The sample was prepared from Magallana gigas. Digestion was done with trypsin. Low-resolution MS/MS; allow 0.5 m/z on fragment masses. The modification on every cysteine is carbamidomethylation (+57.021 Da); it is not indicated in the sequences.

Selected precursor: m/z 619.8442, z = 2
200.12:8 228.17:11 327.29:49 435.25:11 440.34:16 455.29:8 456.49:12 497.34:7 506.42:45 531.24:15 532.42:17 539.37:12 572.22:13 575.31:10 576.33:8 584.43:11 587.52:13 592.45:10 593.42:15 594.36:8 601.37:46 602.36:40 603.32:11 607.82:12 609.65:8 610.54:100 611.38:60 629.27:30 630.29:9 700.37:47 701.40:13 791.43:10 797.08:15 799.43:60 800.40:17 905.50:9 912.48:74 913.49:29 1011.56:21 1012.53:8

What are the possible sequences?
{"NLVIVAGHSGSGK": "99%"}

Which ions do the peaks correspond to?
- y5, 435.25
- y6, 572.22
- y7, 629.27
- y8, 700.37
- y9, 799.43
- y10, 912.48
- y11, 1011.56
- y11^2, 506.42
- b2, 228.17
- b3, 327.29
- b4, 440.34
- b5, 539.37
- y11-18^2, 497.34
- b6-18, 592.45
- b6-17, 593.42
- a2, 200.12
- y7+i, 630.29
- y8+i, 701.40
- y9+i, 800.40
- y10+i, 913.49
- y11+i, 1012.53